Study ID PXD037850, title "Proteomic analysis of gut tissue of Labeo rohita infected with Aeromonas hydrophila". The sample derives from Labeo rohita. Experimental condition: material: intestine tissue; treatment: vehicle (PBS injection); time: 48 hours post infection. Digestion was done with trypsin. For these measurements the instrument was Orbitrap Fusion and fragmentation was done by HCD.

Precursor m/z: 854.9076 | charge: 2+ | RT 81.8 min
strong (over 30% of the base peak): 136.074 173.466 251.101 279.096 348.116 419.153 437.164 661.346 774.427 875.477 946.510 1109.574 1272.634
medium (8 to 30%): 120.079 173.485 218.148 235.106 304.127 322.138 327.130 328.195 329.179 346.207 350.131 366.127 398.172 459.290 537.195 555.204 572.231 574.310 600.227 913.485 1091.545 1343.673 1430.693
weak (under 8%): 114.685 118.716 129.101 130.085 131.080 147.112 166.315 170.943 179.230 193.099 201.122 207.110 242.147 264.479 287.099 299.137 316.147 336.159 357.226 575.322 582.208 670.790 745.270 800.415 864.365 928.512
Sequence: DYSAYYATISDLQAK (99%)
Modified residues: none | Calculated mass: 1707.7992 Da | Precursor mass error: +0.9 ppm | Intensity explained: 80% | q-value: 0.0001 | Neutral mass: 1707.801 Da
Ion assignments:
y9: 946.51
y10: 1109.57
b3-H2O: 348.12
a2: 251.10
b4-H2O: 419.15
y8: 875.48
y6: 661.35
b2: 279.10
Imm-Y: 136.07
y11: 1272.63
y7: 774.43
b4: 437.16
b3: 366.13
y4: 459.29
YSA internal: 322.14
y3: 346.21
b5: 600.23
y13: 1430.69
YSA-H2O internal: 304.13
y12: 1343.67
YY internal: 327.13
y2: 218.15
y5: 574.31
a5: 572.23
y3-H2O: 328.20
AY internal: 235.11
y3-NH3: 329.18
y1: 147.11
y1-H2O: 129.10
b6-H2O: 745.27
AY-CO internal: 207.11
LQ internal: 242.15
ISD internal: 316.15
YY-CO internal: 299.14
y1-NH3: 130.09
y2-NH3: 201.12